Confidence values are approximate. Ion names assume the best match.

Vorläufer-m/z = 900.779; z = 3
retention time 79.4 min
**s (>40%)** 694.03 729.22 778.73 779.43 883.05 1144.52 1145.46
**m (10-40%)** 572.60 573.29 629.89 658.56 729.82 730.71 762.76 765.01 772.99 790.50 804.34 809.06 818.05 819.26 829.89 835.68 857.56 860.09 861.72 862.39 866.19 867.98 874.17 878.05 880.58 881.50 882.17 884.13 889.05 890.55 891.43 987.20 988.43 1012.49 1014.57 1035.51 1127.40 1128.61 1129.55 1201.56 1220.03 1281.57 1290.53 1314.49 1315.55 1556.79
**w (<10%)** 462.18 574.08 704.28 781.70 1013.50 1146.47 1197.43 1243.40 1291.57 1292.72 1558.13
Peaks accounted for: 462.18 y4; 862.39 y8; 1144.52 y11; 1314.49 y13; 857.56 y18(2+); 629.89 b12(2+); 658.56 b13(2+); 694.03 b14(2+); 729.22 b15(2+); 1556.79 b16; 778.73 b16(2+) or y16(2+)
Possible sequences:
  [Acetyl]-SDGKDTLDLSALGAAVPNAAELSAEDK [90%]
Mods: acetylation on the N-terminus; Molecular formula: C113H186N30O46; Calculated mass: 2699.3137 Da; Matched intensity: 31%; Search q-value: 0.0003; Observed mass: 2699.315 Da

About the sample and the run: Cleaved with trypsin. Fragmentation = CID. Fragment masses are of low resolution, good to about 0.5 m/z.